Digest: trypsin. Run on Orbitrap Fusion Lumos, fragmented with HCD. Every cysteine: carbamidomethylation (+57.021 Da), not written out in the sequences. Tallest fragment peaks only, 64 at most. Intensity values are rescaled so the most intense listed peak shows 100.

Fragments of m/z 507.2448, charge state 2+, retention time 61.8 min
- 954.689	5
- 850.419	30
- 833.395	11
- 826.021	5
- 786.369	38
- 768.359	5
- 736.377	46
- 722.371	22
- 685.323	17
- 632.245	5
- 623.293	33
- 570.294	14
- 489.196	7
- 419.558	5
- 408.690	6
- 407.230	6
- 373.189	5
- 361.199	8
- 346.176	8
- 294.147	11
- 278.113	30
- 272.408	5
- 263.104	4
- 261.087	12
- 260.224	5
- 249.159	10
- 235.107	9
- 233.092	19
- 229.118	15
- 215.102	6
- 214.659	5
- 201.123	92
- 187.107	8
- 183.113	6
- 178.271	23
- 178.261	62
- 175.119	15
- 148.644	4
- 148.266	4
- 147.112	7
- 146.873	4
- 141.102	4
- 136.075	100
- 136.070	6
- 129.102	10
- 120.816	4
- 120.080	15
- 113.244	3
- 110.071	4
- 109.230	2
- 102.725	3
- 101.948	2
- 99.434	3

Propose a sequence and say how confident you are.
YNLDFWR
Conf.: 99%

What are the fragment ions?
y(1) 175.119, y(2) 361.199, y(4) 623.293, y(5) 736.377, y(6) 850.419, b(2) 278.113, y(6)-NH3 833.395, b(2)-NH3 261.087, b(3)-H2O 373.189, b(4)-NH3 489.196, F immonium 120.080, Y immonium 136.075